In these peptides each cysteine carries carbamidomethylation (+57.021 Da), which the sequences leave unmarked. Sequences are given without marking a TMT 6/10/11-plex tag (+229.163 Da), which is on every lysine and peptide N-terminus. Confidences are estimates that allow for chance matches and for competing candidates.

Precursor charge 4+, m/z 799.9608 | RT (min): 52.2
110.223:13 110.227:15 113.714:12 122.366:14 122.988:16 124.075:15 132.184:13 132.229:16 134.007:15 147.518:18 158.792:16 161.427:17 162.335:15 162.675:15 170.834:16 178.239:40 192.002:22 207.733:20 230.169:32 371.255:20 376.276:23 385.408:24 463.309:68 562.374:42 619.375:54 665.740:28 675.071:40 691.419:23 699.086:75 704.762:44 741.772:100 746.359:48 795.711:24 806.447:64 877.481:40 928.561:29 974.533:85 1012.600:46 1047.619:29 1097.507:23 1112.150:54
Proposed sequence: VDVKEEKPVSGPAAQPADEVSK
Match confidence: 90%
Competing matches: -
Modifications: only the fixed ones
Molecular formula: C130[13C]16H242N30[15N]4O44
Monoisotopic mass: 3195.8162 Da
Precursor error: -0.7 ppm
Bond coverage: 10 of 21
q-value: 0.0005
Neutral mass: 3195.814 Da
Matched peaks:
* 230.17 = cleaved tag
* 376.28 = y1
* 463.31 = y2
* 562.37 = y3
* 619.38 = b11^3+
* 691.42 = y4
* 699.09 = b14^3+
* 741.77 = b15^3+
* 795.71 = parent-17^4+
* 806.45 = y5
* 877.48 = y6
* 928.56 = b11^2+
* 974.53 = y7
* 1012.60 = b13^2+
* 1112.15 = b15^2+

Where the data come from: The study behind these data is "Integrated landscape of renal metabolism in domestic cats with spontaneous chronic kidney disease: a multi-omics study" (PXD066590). The biological material was derived from Felis catus. Enzyme used for proteolysis: trypsin. The mass spectrometer was Orbitrap Fusion Lumos.